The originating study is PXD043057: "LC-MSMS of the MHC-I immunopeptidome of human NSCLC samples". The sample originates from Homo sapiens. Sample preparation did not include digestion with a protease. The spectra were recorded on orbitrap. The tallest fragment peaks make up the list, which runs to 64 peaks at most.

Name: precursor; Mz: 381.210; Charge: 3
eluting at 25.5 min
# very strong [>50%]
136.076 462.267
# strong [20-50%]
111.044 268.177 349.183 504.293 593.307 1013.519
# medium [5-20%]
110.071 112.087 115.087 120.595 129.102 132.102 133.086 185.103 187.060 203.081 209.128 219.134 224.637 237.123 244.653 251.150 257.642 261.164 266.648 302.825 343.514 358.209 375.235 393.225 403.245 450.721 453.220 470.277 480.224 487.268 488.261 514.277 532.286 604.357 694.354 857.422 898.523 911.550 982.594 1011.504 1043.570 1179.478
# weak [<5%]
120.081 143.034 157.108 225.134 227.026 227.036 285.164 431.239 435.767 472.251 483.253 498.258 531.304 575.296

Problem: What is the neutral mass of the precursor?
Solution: The expression (m/z − 1.00728) × 3 evaluates to 1140.608 Da.

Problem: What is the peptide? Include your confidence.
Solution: KRYTMSRSL, confident, 99%

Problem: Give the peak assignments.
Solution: 112.087 imm. R-NH3; 132.102 y1; 136.076 imm. Y; 219.134 y2; 224.637 b3++; 266.648 b4-NH3++; 268.177 b2-NH3; 358.209 y3-NH3; 375.235 y3; 431.239 b3-NH3; 462.267 y4; 498.258 y8-H2O++; 531.304 b4-H2O; 532.286 b4-NH3; 575.296 y5-H2O; 593.307 y5; 694.354 y6; 857.422 y7; 1013.519 y8

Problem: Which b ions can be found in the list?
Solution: b3.

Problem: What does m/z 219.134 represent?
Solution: For m/z 219.134, the assignment is y2: the last 2 residues (SL), charge 1+.

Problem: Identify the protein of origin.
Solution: Band 4.1-like protein 1 (EPB41L1, Q9H4G0), residues 423 to 431 (shared; other genes: 1).